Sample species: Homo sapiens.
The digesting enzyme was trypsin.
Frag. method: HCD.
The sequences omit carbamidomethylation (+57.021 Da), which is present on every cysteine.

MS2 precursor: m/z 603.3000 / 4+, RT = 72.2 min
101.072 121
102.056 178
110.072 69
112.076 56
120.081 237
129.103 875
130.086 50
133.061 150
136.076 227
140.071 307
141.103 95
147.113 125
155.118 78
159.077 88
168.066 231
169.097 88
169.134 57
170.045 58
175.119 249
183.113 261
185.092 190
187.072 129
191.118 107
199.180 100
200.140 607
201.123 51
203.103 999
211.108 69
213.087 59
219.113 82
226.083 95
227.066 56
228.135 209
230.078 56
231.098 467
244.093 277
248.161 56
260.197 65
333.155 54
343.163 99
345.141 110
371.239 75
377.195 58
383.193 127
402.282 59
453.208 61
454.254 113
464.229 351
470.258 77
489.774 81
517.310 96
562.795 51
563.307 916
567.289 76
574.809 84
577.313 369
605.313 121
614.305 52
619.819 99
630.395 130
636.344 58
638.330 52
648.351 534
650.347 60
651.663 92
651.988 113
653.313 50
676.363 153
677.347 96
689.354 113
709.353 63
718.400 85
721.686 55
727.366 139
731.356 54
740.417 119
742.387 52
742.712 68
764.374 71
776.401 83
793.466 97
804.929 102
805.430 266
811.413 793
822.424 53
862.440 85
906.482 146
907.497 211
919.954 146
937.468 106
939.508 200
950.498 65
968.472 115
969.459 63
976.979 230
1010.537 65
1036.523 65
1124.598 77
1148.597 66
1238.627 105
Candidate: TENLNDDEKLNNAKYAISMAR (very high)
Precursor error: +4.7 ppm
Organism: Homo sapiens
Precursor neutral mass: 2409.171 Da
Order not shown by the fragments: T1-E2, M19-A20
Fragment annotation:
203.103  a2
811.413  y7
648.351  y6
231.098  b2
577.313  y5
464.229  y4
175.119  y1
976.979  y17(2+)
136.076  immonium Y
939.508  y8
102.056  immonium E
676.363  y12(2+)
919.954  y16(2+)
727.366  y19(3+)
740.417  y13(2+)
968.472  y17-NH3(2+)
689.354  y18(3+)
345.141  b3
1238.627  y11
804.929  y14(2+)
619.819  y11(2+)
343.163  LND internal
651.663  y17(3+)
862.440  y15(2+)
470.258  y8(2+)
1124.598  y10
1010.537  y9
213.087  b2-H2O
377.195  y3
562.795  y10(2+)